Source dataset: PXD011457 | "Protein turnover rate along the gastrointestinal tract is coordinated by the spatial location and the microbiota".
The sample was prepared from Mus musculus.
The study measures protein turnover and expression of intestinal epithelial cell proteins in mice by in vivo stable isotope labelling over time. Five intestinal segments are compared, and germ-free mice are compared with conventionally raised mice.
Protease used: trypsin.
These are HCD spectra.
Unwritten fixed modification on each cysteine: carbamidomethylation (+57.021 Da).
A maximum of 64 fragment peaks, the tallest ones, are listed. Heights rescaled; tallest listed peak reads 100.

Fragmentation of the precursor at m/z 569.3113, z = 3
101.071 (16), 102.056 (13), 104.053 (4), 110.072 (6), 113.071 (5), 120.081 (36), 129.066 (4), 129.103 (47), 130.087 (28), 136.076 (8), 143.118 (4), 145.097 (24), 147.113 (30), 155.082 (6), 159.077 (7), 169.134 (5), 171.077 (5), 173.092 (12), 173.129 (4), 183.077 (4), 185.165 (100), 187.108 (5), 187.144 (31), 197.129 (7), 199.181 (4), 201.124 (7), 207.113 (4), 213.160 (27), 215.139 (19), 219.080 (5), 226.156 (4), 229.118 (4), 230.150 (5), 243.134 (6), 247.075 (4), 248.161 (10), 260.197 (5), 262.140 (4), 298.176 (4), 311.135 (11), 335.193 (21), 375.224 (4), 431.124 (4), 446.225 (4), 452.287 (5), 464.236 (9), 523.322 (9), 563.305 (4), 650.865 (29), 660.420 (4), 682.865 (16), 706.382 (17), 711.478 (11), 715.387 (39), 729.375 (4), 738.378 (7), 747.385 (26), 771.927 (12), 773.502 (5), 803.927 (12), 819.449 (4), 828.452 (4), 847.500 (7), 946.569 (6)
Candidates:
- VLEGM[Oxidation]DVVRKVESTK 0.99
Mods: oxidation on M5; Molecular formula: C72H128N20O25S; Precursor error: +2.4 ppm; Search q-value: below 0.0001; Species: Mus musculus; Measured neutral mass: 1704.912 Da
What each peak is: 102.06 E immonium, 104.05 M immonium, 129.10 y1-H2O, 130.09 y1-NH3, 147.11 y1, 185.17 a2, 201.12 int(VE-CO), 213.16 b2, 215.14 int(LE-CO), 229.12 int(VE), 230.15 y2-H2O, 243.13 int(LE), 248.16 y2, 335.19 y3, 446.23 y4-H2O, 464.24 y4, 523.32 y9++, 563.31 y5, 650.87 y12-CH4SO++, 682.87 y12++, 715.39 y13-CH4SO++, 738.38 y13-H2O++, 747.39 y13++, 771.93 y14-CH4SO++, 803.93 y14++, 847.50 y7, 946.57 y8